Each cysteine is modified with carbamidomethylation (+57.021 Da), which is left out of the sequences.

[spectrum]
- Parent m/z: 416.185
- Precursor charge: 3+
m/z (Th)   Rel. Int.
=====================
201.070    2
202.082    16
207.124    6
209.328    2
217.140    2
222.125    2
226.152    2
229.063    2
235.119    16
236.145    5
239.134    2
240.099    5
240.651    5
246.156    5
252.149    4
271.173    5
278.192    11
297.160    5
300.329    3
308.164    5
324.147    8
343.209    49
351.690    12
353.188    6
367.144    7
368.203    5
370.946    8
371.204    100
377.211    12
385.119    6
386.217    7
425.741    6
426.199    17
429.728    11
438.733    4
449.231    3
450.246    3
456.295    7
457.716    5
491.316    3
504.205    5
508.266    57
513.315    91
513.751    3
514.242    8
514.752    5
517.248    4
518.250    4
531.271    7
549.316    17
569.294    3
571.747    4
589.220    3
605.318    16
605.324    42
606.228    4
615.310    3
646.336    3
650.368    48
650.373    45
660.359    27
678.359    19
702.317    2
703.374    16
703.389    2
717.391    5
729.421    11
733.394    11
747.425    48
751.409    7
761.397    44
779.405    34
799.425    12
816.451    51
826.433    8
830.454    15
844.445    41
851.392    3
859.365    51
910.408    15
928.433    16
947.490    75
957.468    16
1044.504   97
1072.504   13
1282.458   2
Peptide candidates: {"SNMS[Phospho]PHGLPAR": "99%"}
Modifications: phosphorylation on S4; Formula: C48H80N17O18PS; Calculated monoisotopic mass: 1245.5326 Da; Intensity explained: 29%; Bond coverage: 8 of 10; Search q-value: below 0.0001; Protein: Metastasis-associated protein MTA1 (MTA1, Q13330); Residues: 446-456; Precursor neutral mass: 1245.533 Da; Order taken from the database: S1-N2, A10-R11
Interpreted peaks:
b2: 202.082
y2: 246.156
y3: 343.209
y4: 456.295
y8(2+): 457.716
y5: 513.315
y10-98(2+): 531.271
y10-17(2+): 571.747
y6: 650.373
y7: 747.425
y8-98: 816.451
y9-98: 947.490

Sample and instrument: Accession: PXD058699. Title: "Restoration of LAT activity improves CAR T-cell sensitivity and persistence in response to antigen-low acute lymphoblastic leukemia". Derived from Homo sapiens. Enzymatic digestion was performed using trypsin. Instrument used: Q Exactive HF-X. Fragments with a clear isotope pattern were recalculated as singly charged ions.